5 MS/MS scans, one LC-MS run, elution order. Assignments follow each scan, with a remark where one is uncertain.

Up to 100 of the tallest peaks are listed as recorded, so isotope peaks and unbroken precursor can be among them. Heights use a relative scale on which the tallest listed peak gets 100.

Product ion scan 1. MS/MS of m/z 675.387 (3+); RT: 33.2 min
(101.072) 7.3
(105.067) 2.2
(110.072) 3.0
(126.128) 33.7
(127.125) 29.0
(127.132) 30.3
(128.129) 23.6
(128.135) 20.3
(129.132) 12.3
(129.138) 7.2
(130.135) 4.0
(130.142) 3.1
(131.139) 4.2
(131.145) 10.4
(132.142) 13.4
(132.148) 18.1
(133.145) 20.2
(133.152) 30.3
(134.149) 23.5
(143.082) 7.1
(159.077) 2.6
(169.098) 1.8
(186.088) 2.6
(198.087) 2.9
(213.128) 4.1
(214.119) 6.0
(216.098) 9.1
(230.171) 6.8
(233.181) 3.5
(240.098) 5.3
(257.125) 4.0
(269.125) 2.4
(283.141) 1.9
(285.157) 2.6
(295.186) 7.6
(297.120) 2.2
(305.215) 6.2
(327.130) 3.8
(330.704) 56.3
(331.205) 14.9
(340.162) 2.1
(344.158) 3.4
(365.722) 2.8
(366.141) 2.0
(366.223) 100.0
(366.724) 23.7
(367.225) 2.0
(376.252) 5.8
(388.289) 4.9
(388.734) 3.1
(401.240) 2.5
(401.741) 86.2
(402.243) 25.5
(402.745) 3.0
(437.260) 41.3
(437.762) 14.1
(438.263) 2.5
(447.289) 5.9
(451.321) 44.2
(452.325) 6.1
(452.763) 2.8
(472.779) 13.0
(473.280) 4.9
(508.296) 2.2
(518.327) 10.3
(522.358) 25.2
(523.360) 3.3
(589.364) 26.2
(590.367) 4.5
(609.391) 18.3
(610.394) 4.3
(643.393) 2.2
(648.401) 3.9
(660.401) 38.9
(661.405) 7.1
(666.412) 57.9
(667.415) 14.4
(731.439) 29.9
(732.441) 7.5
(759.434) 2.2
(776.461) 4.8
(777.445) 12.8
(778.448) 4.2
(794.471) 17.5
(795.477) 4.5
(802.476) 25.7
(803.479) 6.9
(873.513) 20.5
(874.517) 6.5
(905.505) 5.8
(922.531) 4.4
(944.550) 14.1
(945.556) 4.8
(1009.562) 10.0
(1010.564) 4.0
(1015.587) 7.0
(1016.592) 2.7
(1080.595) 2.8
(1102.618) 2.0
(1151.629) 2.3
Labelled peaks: y4 = 666.412 | y1 = 451.321 | b5 = 660.401 | tag reporter = 126.128 | tag reporter = 127.132 | tag reporter = 133.152 | b6 = 731.439 | tag reporter = 127.125 | b4 = 589.364 | b7 = 802.476 | y2 = 522.358 | tag reporter = 128.129 | tag reporter = 134.149 | b8 = 873.513 | tag reporter = 128.135 | tag reporter = 133.145 | y3 = 609.391 | tag reporter = 132.148 | y5 = 794.471 | y4 iso1 = 667.415 | b9 = 944.550 | tag reporter = 132.142 | y5-NH3 = 777.445 | tag reporter = 129.132 | tag reporter = 131.145 | b3 = 518.327 | y7 = 1009.562 | SQ internal = 216.098 | b6 iso1 = 732.441 | Imm-Q = 101.072 | tag reporter = 129.138 | b5 iso1 = 661.405 | AA internal = 143.082 | b10 = 1015.587 | b7 iso1 = 803.479 | b8 iso1 = 874.517 | tag ion = 305.215 | y1 iso1 = 452.325 | AAA internal = 214.119 | b2 = 447.289 | y6-NH3 = 905.505 | b1 = 376.252 | y5-H2O = 776.461 | b9 iso1 = 945.556 | b4 iso1 = 590.367 | y5 iso1 = 795.477 | y6 = 922.531 | y3 iso1 = 610.394 | y5-NH3 iso1 = 778.448 | tag reporter = 131.139 | y7 iso1 = 1010.564 | tag reporter = 130.135 | QQ internal = 257.125 | y4-H2O = 648.401 | SQQ internal = 344.158 | y2 iso1 = 523.360 | tag reporter = 130.142 | y5-H2O++ = 388.734 | SQ-H2O internal = 198.087 | y6-H2O++ = 452.763 | y8 = 1080.595 | b10 iso1 = 1016.592 | QG internal = 186.088 | AS internal = 159.077 | AAAA internal = 285.157 | y9 = 1151.629 | b11 = 1102.618
Proposed peptides:
1) (tmtpro)-AAAAAAAAAASQQGSAK(tmtpro) | confident

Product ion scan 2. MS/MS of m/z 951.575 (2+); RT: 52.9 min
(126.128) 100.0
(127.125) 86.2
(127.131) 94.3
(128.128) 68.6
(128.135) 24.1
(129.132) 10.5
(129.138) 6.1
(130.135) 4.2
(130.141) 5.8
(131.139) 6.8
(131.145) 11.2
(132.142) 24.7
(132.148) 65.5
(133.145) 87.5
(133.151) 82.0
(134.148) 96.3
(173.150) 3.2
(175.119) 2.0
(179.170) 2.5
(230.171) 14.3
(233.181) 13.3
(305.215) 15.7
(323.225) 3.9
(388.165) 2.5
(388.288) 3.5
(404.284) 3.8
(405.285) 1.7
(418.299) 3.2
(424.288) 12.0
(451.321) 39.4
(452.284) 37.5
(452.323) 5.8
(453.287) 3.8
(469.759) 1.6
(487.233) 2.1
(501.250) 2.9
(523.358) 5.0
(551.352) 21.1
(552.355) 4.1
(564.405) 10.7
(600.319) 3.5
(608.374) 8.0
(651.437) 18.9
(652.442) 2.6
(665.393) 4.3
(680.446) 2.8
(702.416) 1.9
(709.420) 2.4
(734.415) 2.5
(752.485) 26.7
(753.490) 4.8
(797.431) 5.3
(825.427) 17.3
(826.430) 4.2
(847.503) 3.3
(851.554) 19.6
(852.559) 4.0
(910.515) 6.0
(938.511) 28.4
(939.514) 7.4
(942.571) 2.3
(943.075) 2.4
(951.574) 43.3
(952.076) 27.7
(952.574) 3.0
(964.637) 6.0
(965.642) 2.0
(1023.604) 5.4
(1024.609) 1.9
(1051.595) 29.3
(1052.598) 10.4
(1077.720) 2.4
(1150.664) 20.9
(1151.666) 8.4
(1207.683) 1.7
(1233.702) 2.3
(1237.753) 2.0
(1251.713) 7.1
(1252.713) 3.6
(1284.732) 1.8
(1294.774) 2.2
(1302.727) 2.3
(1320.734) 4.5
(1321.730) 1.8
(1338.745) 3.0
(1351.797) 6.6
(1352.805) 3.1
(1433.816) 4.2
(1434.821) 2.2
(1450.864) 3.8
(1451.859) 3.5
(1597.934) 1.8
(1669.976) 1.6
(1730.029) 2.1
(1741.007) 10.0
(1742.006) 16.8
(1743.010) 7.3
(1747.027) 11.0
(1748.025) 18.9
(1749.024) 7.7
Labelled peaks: tag reporter = 126.128 | tag reporter = 134.148 | tag reporter = 127.131 | tag reporter = 133.145 | tag reporter = 127.125 | tag reporter = 133.151 | tag reporter = 128.128 | tag reporter = 132.148 | prec++ = 951.574 | y1 = 451.321 | b1 = 452.284 | b7 = 1051.595 | b6 = 938.511 | prec++ iso1 = 952.076 | y4 = 752.485 | tag reporter = 132.142 | tag reporter = 128.135 | b2 = 551.352 | b8 = 1150.664 | y5 = 851.554 | y3 = 651.437 | b5 = 825.427 | tag ion = 305.215 | a1 = 424.288 | tag reporter = 131.145 | y2 = 564.405 | tag reporter = 129.132 | b7 iso1 = 1052.598 | b8 iso1 = 1151.666 | b3 = 608.374 | b6 iso1 = 939.514 | b9 = 1251.713 | tag reporter = 131.139 | y10 = 1351.797 | tag reporter = 129.138 | a6 = 910.515 | y6 = 964.637 | tag reporter = 130.141 | y1 iso1 = 452.323 | a7 = 1023.604 | a5 = 797.431 | a2 = 523.358 | y4 iso1 = 753.490 | b10-H2O = 1320.734 | b4 = 665.393 | tag reporter = 130.135 | b11-H2O = 1433.816 | b5 iso1 = 826.430 | b2 iso1 = 552.355 | y5 iso1 = 852.559 | b1 iso1 = 453.287 | y11 = 1450.864 | b9 iso1 = 1252.713 | y11 iso1 = 1451.859 | y10 iso1 = 1352.805 | b10 = 1338.745 | prec++ iso2 = 952.574 | y3 iso1 = 652.442 | GGC(cam)L internal = 388.165 | prec-H2O++ iso1 = 943.075 | y7 = 1077.720 | prec-H2O++ = 942.571 | b9-H2O = 1233.702 | y9 = 1294.774 | b11-H2O iso1 = 1434.821 | y6 iso1 = 965.642 | y8 = 1237.753 | a7 iso1 = 1024.609 | b10-H2O iso1 = 1321.730
Proposed peptides:
1) (tmtpro)-FVGGC(cam)LIVTSIK(tmtpro) | confident

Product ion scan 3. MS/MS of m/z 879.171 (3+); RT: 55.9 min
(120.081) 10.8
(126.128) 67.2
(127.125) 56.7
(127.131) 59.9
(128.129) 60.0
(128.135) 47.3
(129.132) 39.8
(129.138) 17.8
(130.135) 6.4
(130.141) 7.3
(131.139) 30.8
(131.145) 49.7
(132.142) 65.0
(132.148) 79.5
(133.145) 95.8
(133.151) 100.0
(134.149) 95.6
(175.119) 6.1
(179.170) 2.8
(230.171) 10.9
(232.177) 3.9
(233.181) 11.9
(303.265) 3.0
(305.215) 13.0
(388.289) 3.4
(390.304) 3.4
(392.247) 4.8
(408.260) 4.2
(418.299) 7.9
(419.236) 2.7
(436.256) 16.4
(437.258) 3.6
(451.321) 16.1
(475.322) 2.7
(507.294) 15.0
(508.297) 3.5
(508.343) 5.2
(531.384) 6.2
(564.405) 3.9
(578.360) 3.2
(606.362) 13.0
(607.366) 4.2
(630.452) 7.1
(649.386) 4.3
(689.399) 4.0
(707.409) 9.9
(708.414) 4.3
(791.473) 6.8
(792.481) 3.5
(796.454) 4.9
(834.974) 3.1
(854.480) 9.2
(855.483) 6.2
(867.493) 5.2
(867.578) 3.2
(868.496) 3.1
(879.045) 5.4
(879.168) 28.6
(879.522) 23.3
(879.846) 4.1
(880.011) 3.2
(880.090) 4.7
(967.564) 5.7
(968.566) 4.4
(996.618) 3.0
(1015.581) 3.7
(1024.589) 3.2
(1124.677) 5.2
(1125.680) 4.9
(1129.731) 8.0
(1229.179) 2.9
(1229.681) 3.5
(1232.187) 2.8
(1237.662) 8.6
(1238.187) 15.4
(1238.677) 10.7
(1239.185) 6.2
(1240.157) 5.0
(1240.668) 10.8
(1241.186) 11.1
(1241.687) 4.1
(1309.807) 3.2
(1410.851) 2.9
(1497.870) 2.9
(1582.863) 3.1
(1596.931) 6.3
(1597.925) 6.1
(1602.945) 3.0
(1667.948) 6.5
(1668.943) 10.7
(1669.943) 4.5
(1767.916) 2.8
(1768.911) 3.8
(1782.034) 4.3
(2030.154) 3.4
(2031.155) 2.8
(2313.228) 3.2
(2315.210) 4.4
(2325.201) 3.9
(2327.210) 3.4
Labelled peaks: tag reporter = 133.151 | tag reporter = 133.145 | tag reporter = 134.149 | tag reporter = 132.148 | tag reporter = 126.128 | tag reporter = 132.142 | tag reporter = 128.129 | tag reporter = 127.131 | tag reporter = 127.125 | tag reporter = 131.145 | tag reporter = 128.135 | tag reporter = 129.132 | tag reporter = 131.139 | tag reporter = 129.138 | b1 = 436.256 | b2 = 507.294 | b3 = 606.362 | tag ion = 305.215 | Imm-F = 120.081 | y12 iso1 = 1668.943 | b4 = 707.409 | b5 = 854.480 | tag reporter = 130.141 | y12 = 1667.948 | tag reporter = 130.135 | b5 iso1 = 855.483 | y1 = 175.119 | b6 = 967.564 | y6 = 1124.677 | y6 iso1 = 1125.680 | y12 iso2 = 1669.943 | b6 iso1 = 968.566 | b4 iso1 = 708.414 | a1 = 408.260 | b3 iso1 = 607.366 | b4-H2O = 689.399 | b1 iso1 = 437.258 | b2 iso1 = 508.297 | y4 = 867.578 | b7 = 1024.589 | y5 = 996.618
Proposed peptides:
1) (tmtpro)-MAVTFIGNSTAIQELFK(tmtpro)R via the M+1 peak | leaning
2) (tmtpro)-MAVTFIGN(deam)STAIQELFK(tmtpro)R | doubtful

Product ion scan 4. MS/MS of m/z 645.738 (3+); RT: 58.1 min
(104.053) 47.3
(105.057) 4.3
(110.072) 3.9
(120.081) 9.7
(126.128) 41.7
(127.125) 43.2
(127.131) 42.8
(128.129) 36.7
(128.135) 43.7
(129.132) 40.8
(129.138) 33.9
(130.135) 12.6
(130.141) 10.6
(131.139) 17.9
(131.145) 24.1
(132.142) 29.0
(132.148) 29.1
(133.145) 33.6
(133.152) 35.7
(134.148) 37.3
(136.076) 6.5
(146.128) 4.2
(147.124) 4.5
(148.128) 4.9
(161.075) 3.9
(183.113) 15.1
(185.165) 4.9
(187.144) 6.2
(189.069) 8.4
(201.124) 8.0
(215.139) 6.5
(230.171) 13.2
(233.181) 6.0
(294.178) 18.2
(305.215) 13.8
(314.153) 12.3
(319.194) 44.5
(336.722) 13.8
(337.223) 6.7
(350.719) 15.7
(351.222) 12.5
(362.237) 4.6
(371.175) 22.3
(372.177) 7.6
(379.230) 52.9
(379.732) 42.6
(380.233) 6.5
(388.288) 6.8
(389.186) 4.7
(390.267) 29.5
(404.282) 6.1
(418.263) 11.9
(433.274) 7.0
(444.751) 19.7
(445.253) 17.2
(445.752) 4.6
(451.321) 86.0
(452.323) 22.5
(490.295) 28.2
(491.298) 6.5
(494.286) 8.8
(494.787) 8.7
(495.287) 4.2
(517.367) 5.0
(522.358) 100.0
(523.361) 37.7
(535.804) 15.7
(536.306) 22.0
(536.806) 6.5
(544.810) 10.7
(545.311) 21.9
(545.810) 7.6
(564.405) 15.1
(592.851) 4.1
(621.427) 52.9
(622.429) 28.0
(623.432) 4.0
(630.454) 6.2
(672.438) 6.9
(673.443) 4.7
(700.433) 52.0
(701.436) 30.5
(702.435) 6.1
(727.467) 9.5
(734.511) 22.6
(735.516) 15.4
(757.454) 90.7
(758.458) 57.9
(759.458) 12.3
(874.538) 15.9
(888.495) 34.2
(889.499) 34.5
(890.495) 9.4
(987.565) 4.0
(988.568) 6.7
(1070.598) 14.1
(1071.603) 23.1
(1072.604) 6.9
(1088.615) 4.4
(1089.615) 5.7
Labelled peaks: y2 = 522.358 | b6 = 757.454 | y1 = 451.321 | b6 iso1 = 758.458 | y3 = 621.427 | b5 = 700.433 | Imm-M = 104.053 | tag reporter = 128.135 | tag reporter = 127.125 | tag reporter = 127.131 | tag reporter = 126.128 | tag reporter = 129.132 | y2 iso1 = 523.361 | tag reporter = 134.148 | tag reporter = 128.129 | tag reporter = 133.152 | b7 iso1 = 889.499 | b7 = 888.495 | tag reporter = 129.138 | tag reporter = 133.145 | b5 iso1 = 701.436 | tag reporter = 132.148 | tag reporter = 132.142 | b3 = 490.295 | y3 iso1 = 622.429 | tag reporter = 131.145 | y4 = 734.511 | y1 iso1 = 452.323 | tag reporter = 131.139 | y4 iso1 = 735.516 | VT-H2O internal = 183.113 | b9-H2O = 1070.598 | tag ion = 305.215 | tag reporter = 130.135 | b6 iso2 = 759.458 | tag reporter = 130.141 | b7 iso2 = 890.495 | GM internal = 189.069 | VT internal = 201.124 | b2 = 433.274 | a5 = 672.438 | b3 iso1 = 491.298 | TL internal = 215.139 | TL-CO internal = 187.144 | b5 iso2 = 702.435 | b9 iso1 = 1089.615 | a5 iso1 = 673.443 | GMVT internal = 389.186 | b1 = 362.237 | b9 = 1088.615 | Imm-M iso1 = 105.057 | y3 iso2 = 623.432 | b8 = 987.565 | GM-CO internal = 161.075
Proposed peptides:
1) (tmtpro)-GAGPIGMVTLLVAK(tmtpro) | confident

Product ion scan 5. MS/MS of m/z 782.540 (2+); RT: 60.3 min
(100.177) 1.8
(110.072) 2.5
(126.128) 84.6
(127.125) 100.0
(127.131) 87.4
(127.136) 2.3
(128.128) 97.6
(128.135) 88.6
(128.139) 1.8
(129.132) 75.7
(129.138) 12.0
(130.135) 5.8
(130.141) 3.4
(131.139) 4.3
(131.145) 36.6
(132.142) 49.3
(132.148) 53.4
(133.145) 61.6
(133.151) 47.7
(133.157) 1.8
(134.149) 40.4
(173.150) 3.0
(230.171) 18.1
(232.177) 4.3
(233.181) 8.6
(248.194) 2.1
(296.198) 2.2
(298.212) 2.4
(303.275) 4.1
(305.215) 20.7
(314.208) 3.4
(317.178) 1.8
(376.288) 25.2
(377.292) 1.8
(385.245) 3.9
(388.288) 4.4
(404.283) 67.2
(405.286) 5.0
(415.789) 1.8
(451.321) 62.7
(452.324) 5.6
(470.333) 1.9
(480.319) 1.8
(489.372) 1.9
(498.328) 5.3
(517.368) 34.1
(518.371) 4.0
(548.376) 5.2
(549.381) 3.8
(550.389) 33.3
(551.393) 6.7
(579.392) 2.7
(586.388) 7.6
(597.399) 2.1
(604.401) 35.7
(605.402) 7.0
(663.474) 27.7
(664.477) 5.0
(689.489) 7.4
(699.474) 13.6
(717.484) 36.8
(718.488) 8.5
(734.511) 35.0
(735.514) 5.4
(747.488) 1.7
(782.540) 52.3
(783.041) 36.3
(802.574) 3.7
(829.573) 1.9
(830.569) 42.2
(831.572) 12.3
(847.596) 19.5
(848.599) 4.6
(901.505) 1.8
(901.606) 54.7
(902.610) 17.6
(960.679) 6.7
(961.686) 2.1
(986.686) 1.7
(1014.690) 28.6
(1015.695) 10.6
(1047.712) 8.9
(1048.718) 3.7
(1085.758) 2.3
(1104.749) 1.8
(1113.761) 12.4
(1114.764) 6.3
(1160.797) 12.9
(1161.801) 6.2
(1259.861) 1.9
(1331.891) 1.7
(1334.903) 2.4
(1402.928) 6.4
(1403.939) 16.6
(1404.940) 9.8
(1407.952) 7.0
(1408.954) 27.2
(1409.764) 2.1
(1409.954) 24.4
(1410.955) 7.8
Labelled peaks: tag reporter = 127.125 | tag reporter = 128.128 | tag reporter = 128.135 | tag reporter = 127.131 | tag reporter = 126.128 | tag reporter = 129.132 | b1 = 404.283 | y1 = 451.321 | tag reporter = 133.145 | b6 = 901.606 | tag reporter = 132.148 | prec++ = 782.540 | tag reporter = 132.142 | tag reporter = 133.151 | b5 = 830.569 | tag reporter = 134.149 | b4 = 717.484 | tag reporter = 131.145 | prec++ iso1 = 783.041 | b3 = 604.401 | y4 = 734.511 | b2 = 517.368 | y2 = 550.389 | b7 = 1014.690 | y3 = 663.474 | a1 = 376.288 | tag ion = 305.215 | y5 = 847.596 | b6 iso1 = 902.610 | b4-H2O = 699.474 | y8 = 1160.797 | b8 = 1113.761 | b5 iso1 = 831.572 | tag reporter = 129.138 | b7 iso1 = 1015.695 | y7 = 1047.712 | b4 iso1 = 718.488 | b3-H2O = 586.388 | a4 = 689.489 | b3 iso1 = 605.402 | y2 iso1 = 551.393 | y6 = 960.679 | b8 iso1 = 1114.764 | y8 iso1 = 1161.801 | tag reporter = 130.135 | y1 iso1 = 452.324 | y4 iso1 = 735.514 | y3 iso1 = 664.477 | b1 iso1 = 405.286 | y5 iso1 = 848.599 | tag reporter = 131.139 | b2 iso1 = 518.371 | SLLA internal = 385.245 | a5 = 802.574 | y7 iso1 = 1048.718 | tag reporter = 130.141 | LSL internal = 314.208 | LLA internal = 298.212 | tag reporter = 127.136 | a8 = 1085.758 | LSL-H2O internal = 296.198 | y6 iso1 = 961.686 | a2 = 489.372 | y5-NH3++ = 415.789 | a1 iso1 = 377.292 | tag reporter = 133.157 | tag reporter = 128.139
Proposed peptides:
1) (tmtpro)-VLSLLALVK(tmtpro) | confident

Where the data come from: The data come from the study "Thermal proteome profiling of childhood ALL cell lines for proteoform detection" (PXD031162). The sample was prepared from Homo sapiens. Thermal proteome profiling of 20 childhood B cell precursor acute lymphoblastic leukemia cell lines was used to detect functional proteoform groups from peptide melting curves and to link proteoform thermal stability to drug sensitivity. Each TMTpro 16-plex set combines eight heating temperatures (41–63 °C) of two cell lines and was deeply fractionated by HiRIEF before LC-MS/MS. Recorded for this sample: material: cells; health: childhood B cell precursor acute lymphoblastic leukemia; extract: soluble protein after heat treatment; fraction: 56. The protein sample was treated with trypsin for digestion. How were the spectra acquired? On Q Exactive HF, using HCD.